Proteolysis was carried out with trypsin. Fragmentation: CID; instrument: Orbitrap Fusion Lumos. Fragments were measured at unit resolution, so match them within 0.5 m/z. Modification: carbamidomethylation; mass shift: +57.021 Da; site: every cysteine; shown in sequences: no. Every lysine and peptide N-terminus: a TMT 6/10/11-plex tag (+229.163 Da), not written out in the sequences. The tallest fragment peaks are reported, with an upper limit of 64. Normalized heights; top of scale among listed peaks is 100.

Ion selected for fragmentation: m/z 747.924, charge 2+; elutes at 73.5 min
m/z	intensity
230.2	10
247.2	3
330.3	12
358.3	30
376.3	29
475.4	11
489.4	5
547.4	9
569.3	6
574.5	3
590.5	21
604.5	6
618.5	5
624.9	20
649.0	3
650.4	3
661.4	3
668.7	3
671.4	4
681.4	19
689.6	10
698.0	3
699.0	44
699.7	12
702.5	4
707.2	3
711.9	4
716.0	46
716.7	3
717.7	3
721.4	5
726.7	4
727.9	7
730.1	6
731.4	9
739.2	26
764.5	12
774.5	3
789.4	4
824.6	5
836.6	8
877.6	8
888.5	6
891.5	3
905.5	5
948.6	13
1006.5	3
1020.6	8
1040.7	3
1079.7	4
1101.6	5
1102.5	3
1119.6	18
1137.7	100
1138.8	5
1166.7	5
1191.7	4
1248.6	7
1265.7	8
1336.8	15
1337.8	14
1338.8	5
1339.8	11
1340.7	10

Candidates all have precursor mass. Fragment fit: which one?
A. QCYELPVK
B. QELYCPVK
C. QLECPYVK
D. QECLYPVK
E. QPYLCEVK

QPYLCEVK, labeled E.

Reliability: secure
Peak assignments:
* 1137.7 = y7
* 358.3 = b1
* 376.3 = y1
* 739.2 = precursor-H2O++
* 590.5 = a3
* 1119.6 = b7
* 330.3 = a1
* 764.5 = y4
* 475.4 = y2
* 731.4 = b4
* 877.6 = y5
* 1020.6 = b6
* 604.5 = y3
* 569.3 = y7++
* 618.5 = b3
* 1138.8 = y7 isotope
* 1101.6 = b7-H2O
* 891.5 = b5
* 1040.7 = y6